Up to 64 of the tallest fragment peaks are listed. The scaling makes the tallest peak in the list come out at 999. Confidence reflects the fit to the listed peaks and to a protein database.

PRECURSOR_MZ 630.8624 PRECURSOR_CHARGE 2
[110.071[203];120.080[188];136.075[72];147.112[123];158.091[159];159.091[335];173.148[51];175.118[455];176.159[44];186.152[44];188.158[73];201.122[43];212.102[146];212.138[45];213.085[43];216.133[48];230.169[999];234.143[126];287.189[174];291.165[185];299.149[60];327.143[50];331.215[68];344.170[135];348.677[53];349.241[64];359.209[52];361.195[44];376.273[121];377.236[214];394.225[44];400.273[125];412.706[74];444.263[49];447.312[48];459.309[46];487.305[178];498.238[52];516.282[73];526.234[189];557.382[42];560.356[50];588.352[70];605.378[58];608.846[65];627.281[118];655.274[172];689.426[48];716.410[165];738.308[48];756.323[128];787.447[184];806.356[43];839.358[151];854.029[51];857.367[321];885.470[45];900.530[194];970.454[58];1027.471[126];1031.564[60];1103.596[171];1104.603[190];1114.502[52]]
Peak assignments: y1-NH3 (158.091) | imm(W) (159.091) | y1 (175.118) | cleaved tag (230.169) | b1 (287.189) | y2-NH3 (344.170) | y2 (361.195) | b2 (400.273) | a3 (459.309) | b3 (487.305) | a4 (560.356) | b4 (588.352) | b5 (716.410) | b6 (787.447) | b7 (900.530)
Assignment: [TMT6plex]-GLSTQAIWR - 0.99
Elemental formula: C54[13C]4H94N15[15N]O15
Monoisotopic mass: 1259.7189 Da
Mass error: -6.9 ppm
Explained intensity: 42%
Cleavages seen: 8 of 8
Precursor neutral mass: 1259.710 Da

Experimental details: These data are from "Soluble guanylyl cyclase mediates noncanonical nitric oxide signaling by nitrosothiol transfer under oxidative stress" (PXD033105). The study covers Mus musculus and Rattus norvegicus. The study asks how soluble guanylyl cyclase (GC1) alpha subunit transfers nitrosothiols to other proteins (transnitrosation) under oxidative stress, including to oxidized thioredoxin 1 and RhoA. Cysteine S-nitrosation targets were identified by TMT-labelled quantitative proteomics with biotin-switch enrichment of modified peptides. Proteins digested with trypsin, TMT 10-plex labelled, pooled, high-pH RP fractionated; biotinylated (formerly S-nitrosated) peptides enriched by avidin affinity; nano-LC C18 on Orbitrap, data-dependent CID MS/MS. Peptides were produced with trypsin as the protease. MS instrument: Q Exactive HF.